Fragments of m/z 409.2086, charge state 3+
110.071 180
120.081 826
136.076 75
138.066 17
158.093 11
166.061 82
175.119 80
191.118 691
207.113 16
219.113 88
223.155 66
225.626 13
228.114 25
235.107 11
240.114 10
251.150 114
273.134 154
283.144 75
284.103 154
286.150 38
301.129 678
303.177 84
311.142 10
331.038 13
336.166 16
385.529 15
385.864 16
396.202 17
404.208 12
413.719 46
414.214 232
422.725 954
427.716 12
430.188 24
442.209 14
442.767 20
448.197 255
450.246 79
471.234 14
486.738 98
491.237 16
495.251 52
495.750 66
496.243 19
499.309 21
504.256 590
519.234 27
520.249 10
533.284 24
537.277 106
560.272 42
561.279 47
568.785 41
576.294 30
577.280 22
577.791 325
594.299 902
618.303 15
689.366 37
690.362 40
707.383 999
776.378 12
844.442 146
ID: AFYHLGSFQR [0.99]
Mods: none
Error: -0.0 ppm
Share of listed intensity explained: 91%
Bonds covered: 9 of 9
Peaks accounted for:
175.119	y1
303.177	y2
450.246	y3
225.626	y3^2
537.277	y4
594.299	y5
707.383	y6
844.442	y7
422.725	y7^2
504.256	y8^2
577.791	y9^2
385.529	y9^3
219.113	b2
519.234	b4
776.378	b7
158.093	y1-NH3
286.150	y2-NH3
520.249	y4-NH3
576.294	y5-H2O
689.366	y6-H2O
690.362	y6-NH3
413.719	y7-H2O^2
414.214	y7-NH3^2
495.251	y8-H2O^2
568.785	y9-H2O^2
336.166	b6-H2O^2
191.118	a2
491.237	a4
207.113	int(SF-CO)
223.155	int(HL-CO)
235.107	int(SF)
251.150	int(HL)
273.134	int(YH-CO)
301.129	int(YH)
448.197	int(FYH)
471.234	int(YHLG)
561.279	int(FYHL)
110.071	immonium H
120.081	immonium F
136.076	immonium Y
385.864	y9^3 M+1

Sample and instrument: Fragmentation mode: HCD. No biological sample was used; the peptides were synthesised.